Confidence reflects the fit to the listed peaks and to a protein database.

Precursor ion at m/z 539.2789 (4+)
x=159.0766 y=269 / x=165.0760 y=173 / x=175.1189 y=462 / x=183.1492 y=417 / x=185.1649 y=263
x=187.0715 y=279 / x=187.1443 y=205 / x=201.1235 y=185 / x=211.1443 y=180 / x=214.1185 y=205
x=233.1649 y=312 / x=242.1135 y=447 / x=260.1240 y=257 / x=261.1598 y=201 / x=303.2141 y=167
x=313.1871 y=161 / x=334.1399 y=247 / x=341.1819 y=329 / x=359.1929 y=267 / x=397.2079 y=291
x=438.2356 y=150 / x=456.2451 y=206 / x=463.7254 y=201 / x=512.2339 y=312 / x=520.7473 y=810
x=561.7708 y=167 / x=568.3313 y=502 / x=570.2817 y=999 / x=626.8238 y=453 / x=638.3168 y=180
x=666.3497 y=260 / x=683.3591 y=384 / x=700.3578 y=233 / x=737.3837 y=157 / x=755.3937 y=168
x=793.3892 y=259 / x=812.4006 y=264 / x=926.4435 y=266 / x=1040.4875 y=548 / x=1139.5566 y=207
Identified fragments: {"y1 +R": 175.1189, "y2 +K": 303.2141, "y5 +GAH": 568.3313, "y6 +D": 683.3591, "y7 +E": 812.4006, "y8 +N": 926.4435, "y8^2+": 463.7254, "y9 +N": 1040.4875, "y9^2+": 520.7473, "y10 +V": 1139.5566, "y10^2+": 570.2817, "y11^2+ +L": 626.8238, "y12^2+ +F": 700.3578, "y14^2+ +GE": 793.3892, "b2 +TG": 159.0766, "b3 +T": 260.1240, "b4 +V": 359.1929, "b5 +P": 456.2451, "b8 +IGE": 755.3937, "y9-NH3^2+": 512.2339, "y10-NH3^2+": 561.7708, "b3-H2O": 242.1135, "b4-H2O": 341.1819, "b5-H2O": 438.2356, "b8-H2O": 737.3837, "internal PI-CO": 183.1492, "internal GE": 187.0715, "internal TV": 201.1235, "internal PI": 211.1443, "internal VN": 214.1185, "internal FL-CO": 233.1649, "internal FL": 261.1598, "internal GEF": 334.1399, "internal PIGE": 397.2079}
Peptide: TGTVPIGEFLVNNEDGAHKR, secure, 99%
Modifications: none; Chemical formula: C93H148N28O31; Monoisotopic mass: 2153.0865 Da; Mass error: -0.0 ppm; Matched intensity: 90%; Cleavages seen: 15 of 19; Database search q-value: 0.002; Protein match: Serine-protein kinase ATM (ATM, Q13315); Residues the ladder does not order: T1-G2, G7-E8, G16-H18

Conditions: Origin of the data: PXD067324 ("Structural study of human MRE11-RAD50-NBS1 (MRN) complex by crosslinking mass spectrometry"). Derived from Homo sapiens. Sample conditions: material: purified recombinant MRN complex with ATM and DNA; strain: Expi293F (expression host); treatment: BS3 crosslinking with 80 bp dsDNA, ATP and ATM; extract: in-gel trypsin digest. Digest: trypsin. Which instrument? Orbitrap Exploris 480. The peak lists were processed by MaxQuant, which moves fragments of known charge to their 1+ m/z.